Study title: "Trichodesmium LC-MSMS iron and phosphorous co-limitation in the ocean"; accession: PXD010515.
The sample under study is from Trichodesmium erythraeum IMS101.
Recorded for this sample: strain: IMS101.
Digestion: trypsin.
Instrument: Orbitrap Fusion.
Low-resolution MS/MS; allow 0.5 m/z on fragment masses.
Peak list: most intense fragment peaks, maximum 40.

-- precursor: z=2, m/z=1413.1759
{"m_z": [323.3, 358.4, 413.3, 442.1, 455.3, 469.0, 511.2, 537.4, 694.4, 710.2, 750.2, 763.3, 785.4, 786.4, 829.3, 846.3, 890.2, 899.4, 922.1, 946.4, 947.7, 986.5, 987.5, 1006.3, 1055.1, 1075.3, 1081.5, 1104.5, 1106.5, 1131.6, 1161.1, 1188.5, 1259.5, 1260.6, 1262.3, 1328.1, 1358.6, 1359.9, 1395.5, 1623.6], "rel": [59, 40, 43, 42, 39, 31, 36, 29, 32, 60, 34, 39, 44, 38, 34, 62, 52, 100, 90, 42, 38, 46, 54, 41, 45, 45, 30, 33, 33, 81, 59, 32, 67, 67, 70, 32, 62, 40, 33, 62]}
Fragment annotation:
* 785.4 = y7+
* 899.4 = y8+
* 986.5 = y9+
* 1188.5 = y11+
* 1259.5 = y12+
* 1358.6 = y13+
* 846.3 = b7+
* 829.3 = b7-NH3+
* 1260.6 = y12+ 13C
Sequence: VYIDNQIVEETYVASDSNPAELEAR 90%
Formula: C122H189N31O46; Theoretical neutral mass: 2824.3403 Da; Matched intensity: 27%; Protein match: Signal peptidase I (Tery_2178, Q113B5); Protein positions: 114-138; Protein's organism: Trichodesmium erythraeum; Measured neutral mass: 2824.337 Da; Residues the ladder does not order: V1-I7, V8-Y12, S15-D16, P19-R25